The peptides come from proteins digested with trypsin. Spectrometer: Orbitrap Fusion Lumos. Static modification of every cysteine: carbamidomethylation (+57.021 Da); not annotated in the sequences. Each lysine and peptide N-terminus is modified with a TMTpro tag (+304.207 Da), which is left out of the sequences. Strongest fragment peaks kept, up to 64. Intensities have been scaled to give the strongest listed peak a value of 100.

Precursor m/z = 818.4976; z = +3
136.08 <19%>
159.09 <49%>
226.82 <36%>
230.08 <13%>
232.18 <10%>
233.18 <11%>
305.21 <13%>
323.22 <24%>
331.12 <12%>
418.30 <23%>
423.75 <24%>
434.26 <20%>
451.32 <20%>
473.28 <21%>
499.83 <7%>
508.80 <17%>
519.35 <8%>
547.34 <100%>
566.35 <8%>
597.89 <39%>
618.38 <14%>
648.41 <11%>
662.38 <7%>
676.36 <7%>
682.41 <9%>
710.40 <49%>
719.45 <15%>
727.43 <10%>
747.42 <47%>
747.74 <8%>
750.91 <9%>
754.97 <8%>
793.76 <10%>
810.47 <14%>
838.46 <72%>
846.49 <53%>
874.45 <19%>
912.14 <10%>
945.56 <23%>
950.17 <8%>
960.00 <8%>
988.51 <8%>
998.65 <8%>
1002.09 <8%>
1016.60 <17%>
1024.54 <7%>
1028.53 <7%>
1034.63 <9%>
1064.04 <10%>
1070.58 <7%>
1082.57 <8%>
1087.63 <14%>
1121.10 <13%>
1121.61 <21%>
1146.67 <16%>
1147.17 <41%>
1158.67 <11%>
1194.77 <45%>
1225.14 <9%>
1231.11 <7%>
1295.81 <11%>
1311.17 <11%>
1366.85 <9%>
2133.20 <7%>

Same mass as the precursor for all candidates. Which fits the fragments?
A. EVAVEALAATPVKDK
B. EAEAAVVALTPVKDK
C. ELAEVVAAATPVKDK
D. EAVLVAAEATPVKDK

Candidate C: ELAEVVAAATPVKDK. Matched b and y ion counts: 15 for A, 11 for B, 21 for C and 13 for D.

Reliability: 0.99
Fragment matches: 305.21 intact tag | 434.26 b1 | 451.32 y1 | 499.83 y3(2+) | 519.35 a2 | 547.34 b2 | 566.35 y2 | 597.89 y5(2+) | 618.38 b3 | 648.41 y6(2+) | 719.45 y8(2+) | 747.42 b4 | 754.97 y9(2+) | 846.49 b5 | 945.56 b6 | 998.65 y3 | 1002.09 b14(2+) | 1016.60 b7 | 1087.63 b8 | 1158.67 b9 | 1194.77 y5 | 1295.81 y6 | 1366.85 y7